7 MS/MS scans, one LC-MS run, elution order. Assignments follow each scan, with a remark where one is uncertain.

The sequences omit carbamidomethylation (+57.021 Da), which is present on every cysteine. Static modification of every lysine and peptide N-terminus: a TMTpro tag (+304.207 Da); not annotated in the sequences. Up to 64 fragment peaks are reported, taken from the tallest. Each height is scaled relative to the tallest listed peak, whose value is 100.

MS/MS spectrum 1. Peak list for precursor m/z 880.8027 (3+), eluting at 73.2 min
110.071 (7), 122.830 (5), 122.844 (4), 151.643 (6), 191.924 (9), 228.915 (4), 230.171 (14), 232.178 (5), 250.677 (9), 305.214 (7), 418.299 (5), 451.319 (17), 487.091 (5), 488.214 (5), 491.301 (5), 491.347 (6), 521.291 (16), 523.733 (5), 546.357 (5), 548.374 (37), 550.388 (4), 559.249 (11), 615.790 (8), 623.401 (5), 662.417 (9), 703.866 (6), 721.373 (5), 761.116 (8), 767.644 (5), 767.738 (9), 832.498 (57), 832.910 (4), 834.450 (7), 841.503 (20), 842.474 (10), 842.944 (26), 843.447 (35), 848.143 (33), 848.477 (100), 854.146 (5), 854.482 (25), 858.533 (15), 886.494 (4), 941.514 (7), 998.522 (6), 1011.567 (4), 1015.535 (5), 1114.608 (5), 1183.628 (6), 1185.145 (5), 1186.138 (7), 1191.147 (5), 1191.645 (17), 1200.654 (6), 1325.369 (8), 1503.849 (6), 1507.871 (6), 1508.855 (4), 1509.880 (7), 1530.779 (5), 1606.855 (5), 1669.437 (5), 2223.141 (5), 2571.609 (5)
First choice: TDAELNETARPLS(+79.97)PVNPK
Posterior probability: 0.85
Also possible: TDAELNET(+79.97)ARPLSPVNPK (confidence 0.05)
These differ only in where the modification sits.
Error: +1.7 ppm
Residues the ladder does not order: T1-D2, A3-E4, N6-S13, P14-V15
Assignments, taking the likeliest candidate:
110.071 7 ?
122.830 5 ?
122.844 4 ?
151.643 6 ?
191.924 9 ?
228.915 4 ?
230.171 14 ?
232.178 5 ?
250.677 9 ?
305.214 7 intact tag
418.299 5 ?
451.319 17 y1
487.091 5 ?
488.214 5 ?
491.301 5 ?
491.347 6 ?
521.291 16 b2
523.733 5 ?
546.357 5 ?
548.374 37 y2
550.388 4 ?
559.249 11 ?
615.790 8 ?
623.401 5 ?
662.417 9 y3
703.866 6 ?
721.373 5 b4
761.116 8 ?
767.644 5 ?
767.738 9 ?
832.498 57 ?
832.910 4 ?
834.450 7 b5
841.503 20 y5-17
842.474 10 ?
842.944 26 b13-98^2+
843.447 35 b13-98^2+ 13C
848.143 33 prec-98^3+
848.477 100 ?
854.146 5 ?
854.482 25 ?
858.533 15 y5
886.494 4 ?
941.514 7 ?
998.522 6 ?
1011.567 4 y16-98^2+
1015.535 5 ?
1114.608 5 ?
1183.628 6 ?
1185.145 5 ?
1186.138 7 ?
1191.147 5 ?
1191.645 17 ?
1200.654 6 ?
1325.369 8 ?
1503.849 6 ?
1507.871 6 ?
1508.855 4 ?
1509.880 7 ?
1530.779 5 ?
1606.855 5 ?
1669.437 5 ?
2223.141 5 ?
2571.609 5 ?

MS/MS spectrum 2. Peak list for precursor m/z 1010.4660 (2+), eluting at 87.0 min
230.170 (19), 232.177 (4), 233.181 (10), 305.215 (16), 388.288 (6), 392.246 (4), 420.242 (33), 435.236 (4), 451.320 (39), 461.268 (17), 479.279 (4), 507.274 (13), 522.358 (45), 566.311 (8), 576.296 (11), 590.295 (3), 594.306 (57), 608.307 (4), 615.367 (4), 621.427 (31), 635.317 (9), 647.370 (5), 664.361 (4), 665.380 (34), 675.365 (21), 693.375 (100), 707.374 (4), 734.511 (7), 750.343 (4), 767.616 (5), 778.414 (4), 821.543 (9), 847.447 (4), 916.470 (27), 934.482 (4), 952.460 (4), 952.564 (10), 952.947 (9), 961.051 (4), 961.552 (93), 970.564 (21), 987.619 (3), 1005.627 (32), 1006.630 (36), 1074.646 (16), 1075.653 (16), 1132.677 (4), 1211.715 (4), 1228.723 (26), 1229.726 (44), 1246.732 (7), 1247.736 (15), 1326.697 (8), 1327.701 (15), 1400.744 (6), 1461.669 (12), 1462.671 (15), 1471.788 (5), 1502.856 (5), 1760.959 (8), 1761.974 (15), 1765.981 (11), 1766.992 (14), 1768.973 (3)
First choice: SS(+79.97)PPMLSADDAEYPR
Posterior probability: 0.60
Also possible: SSPPMLS(+79.97)ADDAEYPR (confidence 0.25)
These differ only in where the modification sits.
Assignments, taking the likeliest candidate:
230.170 19 ?
232.177 4 ?
233.181 10 ?
305.215 16 intact tag
388.288 6 ?
392.246 4 b1
420.242 33 ?
435.236 4 y3
451.320 39 ?
461.268 17 b2-98
479.279 4 ?
507.274 13 ?
522.358 45 ?
566.311 8 ?
576.296 11 ?
590.295 3 ?
594.306 57 ?
608.307 4 ?
615.367 4 ?
621.427 31 ?
635.317 9 y5
647.370 5 ?
664.361 4 ?
665.380 34 ?
675.365 21 ?
693.375 100 ?
707.374 4 ?
734.511 7 ?
750.343 4 y6
767.616 5 ?
778.414 4 ?
821.543 9 ?
847.447 4 ?
916.470 27 ?
934.482 4 ?
952.460 4 ?
952.564 10 ?
952.947 9 ?
961.051 4 ?
961.552 93 ?
970.564 21 ?
987.619 3 ?
1005.627 32 ?
1006.630 36 ?
1074.646 16 ?
1075.653 16 ?
1132.677 4 ?
1211.715 4 ?
1228.723 26 ?
1229.726 44 ?
1246.732 7 ?
1247.736 15 ?
1326.697 8 ?
1327.701 15 ?
1400.744 6 ?
1461.669 12 y13
1462.671 15 y13 13C
1471.788 5 ?
1502.856 5 ?
1760.959 8 ?
1761.974 15 ?
1765.981 11 ?
1766.992 14 ?
1768.973 3 ?

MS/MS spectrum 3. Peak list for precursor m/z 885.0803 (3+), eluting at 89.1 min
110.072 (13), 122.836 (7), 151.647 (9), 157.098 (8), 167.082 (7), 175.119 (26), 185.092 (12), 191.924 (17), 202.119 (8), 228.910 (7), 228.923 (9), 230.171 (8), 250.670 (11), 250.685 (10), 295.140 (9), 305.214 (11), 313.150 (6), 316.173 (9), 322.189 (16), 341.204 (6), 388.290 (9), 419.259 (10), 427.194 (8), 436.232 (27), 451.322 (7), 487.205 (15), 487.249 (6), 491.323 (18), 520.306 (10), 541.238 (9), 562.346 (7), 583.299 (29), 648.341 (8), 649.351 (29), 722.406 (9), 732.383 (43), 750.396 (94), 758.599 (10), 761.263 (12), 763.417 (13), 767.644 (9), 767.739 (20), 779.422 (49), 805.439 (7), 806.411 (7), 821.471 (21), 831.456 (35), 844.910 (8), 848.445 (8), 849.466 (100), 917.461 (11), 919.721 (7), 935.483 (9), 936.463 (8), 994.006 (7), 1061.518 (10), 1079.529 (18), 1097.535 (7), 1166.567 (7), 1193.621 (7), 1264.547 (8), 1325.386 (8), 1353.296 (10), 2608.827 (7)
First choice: NTETVPSQNNSGSSS(+79.97)PVFNFR
Posterior probability: 0.90
Error: +1.8 ppm
Residues the ladder does not order: P6-N10, S11-S15, P16-V17
Assignments:
110.072 13 ?
122.836 7 ?
151.647 9 ?
157.098 8 internal-PS-28
167.082 7 internal-PS-18
175.119 26 y1
185.092 12 internal-PS
191.924 17 ?
202.119 8 ?
228.910 7 ?
228.923 9 ?
230.171 8 ?
250.670 11 ?
250.685 10 ?
295.140 9 internal-PSQ-18
305.214 11 intact tag
313.150 6 internal-PSQ
316.173 9 ?
322.189 16 y2
341.204 6 ?
388.290 9 ?
419.259 10 b1
427.194 8 internal-PSQN
436.232 27 y3
451.322 7 ?
487.205 15 ?
487.249 6 ?
491.323 18 ?
520.306 10 b2
541.238 9 internal-PSQNN
562.346 7 ?
583.299 29 y4
648.341 8 ?
649.351 29 b3
722.406 9 a4
732.383 43 b4-18
750.396 94 b4
758.599 10 ?
761.263 12 ?
763.417 13 ?
767.644 9 ?
767.739 20 ?
779.422 49 y6
805.439 7 ?
806.411 7 ?
821.471 21 a5
831.456 35 b5-18
844.910 8 ?
848.445 8 y7-98
849.466 100 b5
917.461 11 ?
919.721 7 ?
935.483 9 y8-98
936.463 8 ?
994.006 7 ?
1061.518 10 ?
1079.529 18 y10-98
1097.535 7 ?
1166.567 7 y11-98
1193.621 7 ?
1264.547 8 y11
1325.386 8 ?
1353.296 10 ?
2608.827 7 ?

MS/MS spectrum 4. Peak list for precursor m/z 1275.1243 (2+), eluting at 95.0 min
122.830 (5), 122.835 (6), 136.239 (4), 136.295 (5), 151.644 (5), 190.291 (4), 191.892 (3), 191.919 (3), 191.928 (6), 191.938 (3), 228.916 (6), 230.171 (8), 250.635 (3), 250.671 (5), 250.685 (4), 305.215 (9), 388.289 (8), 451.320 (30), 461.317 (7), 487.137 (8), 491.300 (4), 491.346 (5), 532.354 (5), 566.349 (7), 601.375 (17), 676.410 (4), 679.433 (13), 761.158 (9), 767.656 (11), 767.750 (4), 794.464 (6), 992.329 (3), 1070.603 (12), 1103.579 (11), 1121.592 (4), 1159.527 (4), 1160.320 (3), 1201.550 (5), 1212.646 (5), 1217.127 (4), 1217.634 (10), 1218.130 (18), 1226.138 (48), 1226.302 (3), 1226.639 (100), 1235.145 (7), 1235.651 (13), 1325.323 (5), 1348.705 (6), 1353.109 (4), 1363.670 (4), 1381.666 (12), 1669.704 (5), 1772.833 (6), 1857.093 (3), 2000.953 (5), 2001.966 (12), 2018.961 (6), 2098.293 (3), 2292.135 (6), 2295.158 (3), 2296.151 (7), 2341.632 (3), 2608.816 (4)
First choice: RASGSGVS(+79.97)DYDYLDLDK
Posterior probability: 0.55
Also possible: RASGS(+79.97)GVSDYDYLDLDK (confidence 0.35); RAS(+79.97)GSGVSDYDYLDLDK (confidence 0.05)
These differ only in where the modification sits.
Assignments, taking the likeliest candidate:
122.830 5 ?
122.835 6 ?
136.239 4 ?
136.295 5 ?
151.644 5 ?
190.291 4 ?
191.892 3 ?
191.919 3 ?
191.928 6 ?
191.938 3 ?
228.916 6 ?
230.171 8 ?
250.635 3 ?
250.671 5 ?
250.685 4 ?
305.215 9 intact tag
388.289 8 ?
451.320 30 y1
461.317 7 b1
487.137 8 ?
491.300 4 ?
491.346 5 ?
532.354 5 b2
566.349 7 y2
601.375 17 b3-18
676.410 4 b4
679.433 13 y3
761.158 9 ?
767.656 11 ?
767.750 4 ?
794.464 6 y4
992.329 3 ?
1070.603 12 y6
1103.579 11 b9-98
1121.592 4 ?
1159.527 4 ?
1160.320 3 ?
1201.550 5 b9
1212.646 5 ?
1217.127 4 ?
1217.634 10 ?
1218.130 18 ?
1226.138 48 prec-98^2+
1226.302 3 ?
1226.639 100 prec-98^2+ 13C
1235.145 7 ?
1235.651 13 ?
1325.323 5 ?
1348.705 6 y8
1353.109 4 ?
1363.670 4 ?
1381.666 12 b11-98
1669.704 5 ?
1772.833 6 b14-98
1857.093 3 ?
2000.953 5 b16-98
2001.966 12 ?
2018.961 6 ?
2098.293 3 ?
2292.135 6 ?
2295.158 3 ?
2296.151 7 ?
2341.632 3 ?
2608.816 4 ?

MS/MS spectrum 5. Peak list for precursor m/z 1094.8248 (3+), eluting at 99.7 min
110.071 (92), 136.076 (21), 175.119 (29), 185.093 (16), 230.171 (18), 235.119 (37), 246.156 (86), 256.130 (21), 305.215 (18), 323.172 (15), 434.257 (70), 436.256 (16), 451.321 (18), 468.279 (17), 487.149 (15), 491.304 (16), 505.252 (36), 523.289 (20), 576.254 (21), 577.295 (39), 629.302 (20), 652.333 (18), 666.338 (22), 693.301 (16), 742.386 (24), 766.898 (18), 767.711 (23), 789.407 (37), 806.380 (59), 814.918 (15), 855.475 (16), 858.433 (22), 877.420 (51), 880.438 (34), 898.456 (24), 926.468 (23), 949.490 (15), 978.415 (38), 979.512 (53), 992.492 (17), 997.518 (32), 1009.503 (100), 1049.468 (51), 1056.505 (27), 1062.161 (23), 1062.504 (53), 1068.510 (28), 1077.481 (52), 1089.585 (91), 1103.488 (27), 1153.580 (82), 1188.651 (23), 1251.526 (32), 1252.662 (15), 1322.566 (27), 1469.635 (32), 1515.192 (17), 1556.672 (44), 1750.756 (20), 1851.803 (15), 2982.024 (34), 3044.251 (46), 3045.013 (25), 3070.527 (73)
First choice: YS(+79.97)DVEVPASVTGHSFASDGDSGTCSPLR
Posterior probability: 0.90
Error: +0.5 ppm
Residues the ladder does not order: S2-E5, P7-V10, G12-H13, S17-D18, G19-D20, S21-L27
Assignments:
110.071 92 imm H
136.076 21 imm Y
175.119 29 y1
185.093 16 ?
230.171 18 ?
235.119 37 ?
246.156 86 ?
256.130 21 internal-PAS
305.215 18 intact tag
323.172 15 ?
434.257 70 ?
436.256 16 ?
451.321 18 ?
468.279 17 b1
487.149 15 ?
491.304 16 ?
505.252 36 ?
523.289 20 ?
576.254 21 ?
577.295 39 ?
629.302 20 ?
652.333 18 b3-98
666.338 22 ?
693.301 16 ?
742.386 24 ?
766.898 18 ?
767.711 23 ?
789.407 37 ?
806.380 59 ?
814.918 15 b13-98^2+
855.475 16 ?
858.433 22 b14-98^2+
877.420 51 y8
880.438 34 b5-98
898.456 24 ?
926.468 23 ?
949.490 15 ?
978.415 38 b5
979.512 53 b6-98
992.492 17 ?
997.518 32 ?
1009.503 100 ?
1049.468 51 y10
1056.505 27 ?
1062.161 23 prec-98^3+
1062.504 53 prec-98^3+ 13C
1068.510 28 b18-98^2+
1077.481 52 b6
1089.585 91 ?
1103.488 27 y22^2+
1153.580 82 ?
1188.651 23 ?
1251.526 32 y12
1252.662 15 ?
1322.566 27 y13
1469.635 32 y14
1515.192 17 ?
1556.672 44 y15
1750.756 20 y17
1851.803 15 y18
2982.024 34 ?
3044.251 46 ?
3045.013 25 ?
3070.527 73 ?

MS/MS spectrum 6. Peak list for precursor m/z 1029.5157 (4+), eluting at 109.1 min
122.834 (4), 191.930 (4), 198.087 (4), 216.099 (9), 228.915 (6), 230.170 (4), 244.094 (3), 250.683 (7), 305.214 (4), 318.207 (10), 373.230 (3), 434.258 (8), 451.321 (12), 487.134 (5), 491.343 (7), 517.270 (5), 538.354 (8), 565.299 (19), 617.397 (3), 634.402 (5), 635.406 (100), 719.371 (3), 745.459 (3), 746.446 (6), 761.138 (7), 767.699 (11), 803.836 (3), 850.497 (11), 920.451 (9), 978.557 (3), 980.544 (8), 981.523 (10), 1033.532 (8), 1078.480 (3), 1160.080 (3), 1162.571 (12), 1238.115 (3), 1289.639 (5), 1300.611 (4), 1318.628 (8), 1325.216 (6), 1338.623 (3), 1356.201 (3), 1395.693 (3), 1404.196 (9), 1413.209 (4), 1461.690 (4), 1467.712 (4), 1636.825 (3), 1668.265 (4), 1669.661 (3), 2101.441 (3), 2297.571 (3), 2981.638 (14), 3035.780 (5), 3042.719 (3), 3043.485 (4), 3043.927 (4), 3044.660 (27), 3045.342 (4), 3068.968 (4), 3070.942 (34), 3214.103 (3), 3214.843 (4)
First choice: EMPGSNIESS(+79.97)PEVEERPAVLSALDQSQSQPSK
Posterior probability: 0.65
Also possible: EMPGSNIES(+79.97)SPEVEERPAVLSALDQSQSQPSK (confidence 0.20)
These differ only in where the modification sits.
Assignments, taking the likeliest candidate:
122.834 4 ?
191.930 4 ?
198.087 4 internal-QS-18
216.099 9 internal-QS
228.915 6 ?
230.170 4 ?
244.094 3 internal-DQ
250.683 7 ?
305.214 4 intact tag
318.207 10 y3^2+
373.230 3 y4-18^2+
434.258 8 b1
451.321 12 y1
487.134 5 ?
491.343 7 ?
517.270 5 ?
538.354 8 y2
565.299 19 b2
617.397 3 y3-18
634.402 5 ?
635.406 100 y3
719.371 3 b4
745.459 3 y4-18
746.446 6 y4-17
761.138 7 ?
767.699 11 ?
803.836 3 ?
850.497 11 y5
920.451 9 b6
978.557 3 y6
980.544 8 y16^2+
981.523 10 ?
1033.532 8 b7
1078.480 3 b16^2+
1160.080 3 ?
1162.571 12 b8
1238.115 3 ?
1289.639 5 ?
1300.611 4 ?
1318.628 8 b10-98
1325.216 6 ?
1338.623 3 b22-18^2+
1356.201 3 ?
1395.693 3 ?
1404.196 9 b23^2+
1413.209 4 ?
1461.690 4 b24^2+
1467.712 4 ?
1636.825 3 ?
1668.265 4 b28-17^2+
1669.661 3 ?
2101.441 3 ?
2297.571 3 ?
2981.638 14 ?
3035.780 5 ?
3042.719 3 ?
3043.485 4 ?
3043.927 4 ?
3044.660 27 ?
3045.342 4 ?
3068.968 4 ?
3070.942 34 ?
3214.103 3 ?
3214.843 4 ?

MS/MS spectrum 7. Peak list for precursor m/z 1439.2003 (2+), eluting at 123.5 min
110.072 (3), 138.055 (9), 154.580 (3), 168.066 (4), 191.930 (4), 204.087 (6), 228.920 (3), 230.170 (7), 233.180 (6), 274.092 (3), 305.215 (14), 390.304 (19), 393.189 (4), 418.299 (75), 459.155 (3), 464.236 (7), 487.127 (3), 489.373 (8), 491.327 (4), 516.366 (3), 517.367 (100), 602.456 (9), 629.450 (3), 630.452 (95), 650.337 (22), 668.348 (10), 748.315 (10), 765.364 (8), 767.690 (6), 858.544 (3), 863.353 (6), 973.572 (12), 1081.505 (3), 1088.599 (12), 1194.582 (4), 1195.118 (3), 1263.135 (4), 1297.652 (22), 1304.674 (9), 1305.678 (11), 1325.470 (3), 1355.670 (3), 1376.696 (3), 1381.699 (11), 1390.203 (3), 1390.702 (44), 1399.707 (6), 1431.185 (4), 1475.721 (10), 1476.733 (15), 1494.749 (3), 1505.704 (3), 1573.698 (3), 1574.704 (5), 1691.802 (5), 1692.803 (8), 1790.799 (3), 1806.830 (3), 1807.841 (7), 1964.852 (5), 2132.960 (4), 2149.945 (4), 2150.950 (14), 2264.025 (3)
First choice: LVLPMDDSEPALNSLDDTRHS(+79.97)PA
Posterior probability: 0.85
Also possible: LVLPMDDSEPALNSLDDT(+79.97)RHSPA (confidence 0.05)
These differ only in where the modification sits.
Error: +9.5 ppm
Residues the ladder does not order: P4-M5, S8-E9, P10-D17, T18-A23
Assignments, taking the likeliest candidate:
110.072 3 imm H
138.055 9 ?
154.580 3 ?
168.066 4 ?
191.930 4 ?
204.087 6 ?
228.920 3 ?
230.170 7 ?
233.180 6 ?
274.092 3 ?
305.215 14 intact tag
390.304 19 a1
393.189 4 y4-98
418.299 75 b1
459.155 3 internal-PMDD
464.236 7 ?
487.127 3 ?
489.373 8 a2
491.327 4 ?
516.366 3 ?
517.367 100 b2
602.456 9 a3
629.450 3 ?
630.452 95 b3
650.337 22 y6-98
668.348 10 ?
748.315 10 y6
765.364 8 y7-98
767.690 6 ?
858.544 3 b5
863.353 6 ?
973.572 12 b6
1081.505 3 ?
1088.599 12 b7
1194.582 4 ?
1195.118 3 ?
1263.135 4 ?
1297.652 22 ?
1304.674 9 b9
1305.678 11 b9 13C
1325.470 3 ?
1355.670 3 ?
1376.696 3 ?
1381.699 11 ?
1390.203 3 prec-98^2+
1390.702 44 ?
1399.707 6 ?
1431.185 4 ?
1475.721 10 y14-98
1476.733 15 y14-98 13C
1494.749 3 ?
1505.704 3 ?
1573.698 3 y14
1574.704 5 y14 13C
1691.802 5 y16-98
1692.803 8 y16-98 13C
1790.799 3 ?
1806.830 3 y17-98
1807.841 7 ?
1964.852 5 ?
2132.960 4 ?
2149.945 4 y20-98
2150.950 14 ?
2264.025 3 ?

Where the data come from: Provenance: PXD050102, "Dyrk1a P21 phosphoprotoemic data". This one is from Mus musculus. The sample: material: whole brain; time: postnatal day 21; extract: phosphopeptide immunoaffinity enrichment. enzyme=trypsin. The instrument was Orbitrap Fusion, and the fragmentation method was HCD.